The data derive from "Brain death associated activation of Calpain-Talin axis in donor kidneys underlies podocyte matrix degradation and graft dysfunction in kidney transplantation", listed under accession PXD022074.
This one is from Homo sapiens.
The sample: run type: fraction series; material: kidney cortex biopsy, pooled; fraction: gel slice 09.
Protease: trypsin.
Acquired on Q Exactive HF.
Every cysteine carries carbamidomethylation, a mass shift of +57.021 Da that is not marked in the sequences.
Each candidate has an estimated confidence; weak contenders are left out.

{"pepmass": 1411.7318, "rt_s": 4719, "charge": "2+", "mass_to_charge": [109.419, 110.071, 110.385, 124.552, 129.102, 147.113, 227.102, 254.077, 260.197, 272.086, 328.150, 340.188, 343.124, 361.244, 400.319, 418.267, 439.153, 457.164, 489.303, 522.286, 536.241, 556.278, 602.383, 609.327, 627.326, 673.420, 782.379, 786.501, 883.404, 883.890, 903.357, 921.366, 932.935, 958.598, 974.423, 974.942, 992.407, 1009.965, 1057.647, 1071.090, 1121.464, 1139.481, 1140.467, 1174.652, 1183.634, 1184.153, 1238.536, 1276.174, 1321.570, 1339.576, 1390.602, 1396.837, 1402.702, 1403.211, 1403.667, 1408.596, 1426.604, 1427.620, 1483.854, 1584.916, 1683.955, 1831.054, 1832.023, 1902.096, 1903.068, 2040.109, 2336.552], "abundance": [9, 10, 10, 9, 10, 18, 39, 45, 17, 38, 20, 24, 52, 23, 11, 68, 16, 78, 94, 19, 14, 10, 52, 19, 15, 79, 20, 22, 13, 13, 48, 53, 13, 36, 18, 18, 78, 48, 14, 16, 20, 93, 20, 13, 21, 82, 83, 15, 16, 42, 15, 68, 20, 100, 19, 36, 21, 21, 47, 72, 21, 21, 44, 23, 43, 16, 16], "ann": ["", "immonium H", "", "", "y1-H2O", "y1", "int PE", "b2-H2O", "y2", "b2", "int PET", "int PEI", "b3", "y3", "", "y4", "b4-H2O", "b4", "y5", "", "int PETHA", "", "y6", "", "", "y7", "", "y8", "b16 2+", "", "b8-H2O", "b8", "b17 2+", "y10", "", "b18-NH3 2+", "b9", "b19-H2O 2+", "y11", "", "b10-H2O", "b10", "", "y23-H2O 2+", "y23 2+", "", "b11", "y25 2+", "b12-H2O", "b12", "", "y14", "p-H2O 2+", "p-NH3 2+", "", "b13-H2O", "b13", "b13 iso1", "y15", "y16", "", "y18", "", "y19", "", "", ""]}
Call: (+42.01)-NDANPETHAFVTSPEIVTALAIAGTLK
How sure: probable, 85%
Mods: acetylation on the N-terminus | Theoretical neutral mass: 2821.4498 Da | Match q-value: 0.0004 | Species: Homo sapiens | Precursor neutral mass: 2821.449 Da